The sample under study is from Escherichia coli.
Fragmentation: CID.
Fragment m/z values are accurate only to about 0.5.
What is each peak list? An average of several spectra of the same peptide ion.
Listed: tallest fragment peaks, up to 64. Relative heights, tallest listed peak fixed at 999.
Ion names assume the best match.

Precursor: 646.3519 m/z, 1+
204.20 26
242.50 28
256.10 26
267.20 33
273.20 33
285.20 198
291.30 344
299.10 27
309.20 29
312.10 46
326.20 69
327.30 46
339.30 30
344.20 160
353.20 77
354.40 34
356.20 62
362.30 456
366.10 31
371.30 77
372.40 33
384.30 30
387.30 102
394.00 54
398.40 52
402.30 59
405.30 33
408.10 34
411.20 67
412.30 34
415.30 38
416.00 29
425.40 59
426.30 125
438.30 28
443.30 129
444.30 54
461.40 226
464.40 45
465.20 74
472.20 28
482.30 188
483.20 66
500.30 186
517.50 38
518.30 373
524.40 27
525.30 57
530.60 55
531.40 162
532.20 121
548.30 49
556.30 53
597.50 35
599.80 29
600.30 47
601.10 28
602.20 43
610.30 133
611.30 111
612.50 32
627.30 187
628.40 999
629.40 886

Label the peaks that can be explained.
y3 at 291.30, y4 at 362.30, y5 at 461.40, b3 at 285.20, b6 at 500.30, y4-H2O at 344.20, b6-H2O at 482.30, b5 or y5-H2O at 443.30, precursor-H2O at 628.40, b6-H2O+i at 483.20

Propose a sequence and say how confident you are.
NAVASGK
Certainty: very high